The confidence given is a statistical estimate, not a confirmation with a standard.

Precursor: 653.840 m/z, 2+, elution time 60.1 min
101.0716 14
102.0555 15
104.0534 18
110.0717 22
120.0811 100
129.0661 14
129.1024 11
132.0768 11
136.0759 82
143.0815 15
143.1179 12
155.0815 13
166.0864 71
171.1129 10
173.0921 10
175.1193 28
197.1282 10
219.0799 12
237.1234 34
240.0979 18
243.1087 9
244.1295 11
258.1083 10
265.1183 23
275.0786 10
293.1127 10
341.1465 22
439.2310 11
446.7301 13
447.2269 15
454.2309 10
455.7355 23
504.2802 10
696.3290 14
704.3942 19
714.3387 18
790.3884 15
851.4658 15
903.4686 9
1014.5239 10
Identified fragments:
- Imm-Q, 101.0716
- a1, 102.0555
- Imm-F, 120.0811
- y1, 166.0864
- y2, 237.1234
- b2-H2O, 240.0979
- int. TAA, 244.1295
- b2, 258.1083
- b3-H2O, 341.1465
- b4-H2O, 454.2309
- b6-H2O, 696.3290
- b6, 714.3387
Rank 1: EQTLNQLTAAAF (prob. 85%)
Mods: none | Measured neutral mass: 1305.665 Da | Peptide ends: one end was not made by the enzyme | Order taken from the database: E1-Q2, T3-Q6, L7-A10

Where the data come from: The sample was digested using trypsin. The fragmentation method was HCD.